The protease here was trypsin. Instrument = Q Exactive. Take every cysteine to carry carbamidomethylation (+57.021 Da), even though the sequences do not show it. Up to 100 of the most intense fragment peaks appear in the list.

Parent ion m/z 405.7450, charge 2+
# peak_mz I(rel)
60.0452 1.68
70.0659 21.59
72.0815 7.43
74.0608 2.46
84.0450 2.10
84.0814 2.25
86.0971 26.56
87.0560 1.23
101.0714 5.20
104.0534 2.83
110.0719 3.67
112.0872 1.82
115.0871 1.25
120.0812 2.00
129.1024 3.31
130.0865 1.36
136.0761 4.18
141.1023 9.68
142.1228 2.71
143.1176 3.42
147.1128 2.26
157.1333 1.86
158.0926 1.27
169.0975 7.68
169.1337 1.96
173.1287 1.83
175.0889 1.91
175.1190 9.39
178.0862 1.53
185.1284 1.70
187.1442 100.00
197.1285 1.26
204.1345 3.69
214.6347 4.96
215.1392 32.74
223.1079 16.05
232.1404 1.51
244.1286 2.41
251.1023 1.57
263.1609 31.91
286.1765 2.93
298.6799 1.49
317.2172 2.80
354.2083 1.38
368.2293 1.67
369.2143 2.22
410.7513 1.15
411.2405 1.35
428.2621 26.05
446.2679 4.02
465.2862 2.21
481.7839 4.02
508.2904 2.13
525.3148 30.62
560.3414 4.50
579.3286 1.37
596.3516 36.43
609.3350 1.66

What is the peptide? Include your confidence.
TIAPPVGR, probability 99%

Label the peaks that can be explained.
175.1190 y(1) +R, 232.1404 y(2) +G, 428.2621 y(4) +PV, 214.6347 y(4)^2, 525.3148 y(5) +P, 263.1609 y(5)^2, 596.3516 y(6) +A, 298.6799 y(6)^2, 215.1392 b(2) +TI, 286.1765 b(3) +A, 158.0926 y(1)-NH3, 508.2904 y(5)-NH3, 579.3286 y(6)-NH3, 197.1285 b(2)-H2O, 74.0608 a(1), 187.1442 a(2), 141.1023 internal AP-CO, 157.1333 internal IA-CO, 169.0975 internal AP, 185.1284 internal IA, 70.0659 P immonium, 72.0815 V immonium, 86.0971 L/I immonium, 112.0872 R-NH3 immonium

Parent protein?
Uncharacterized protein (FRAAL6597, Q0RBG6), residues 260 to 267.

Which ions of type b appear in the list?
b2 and b3.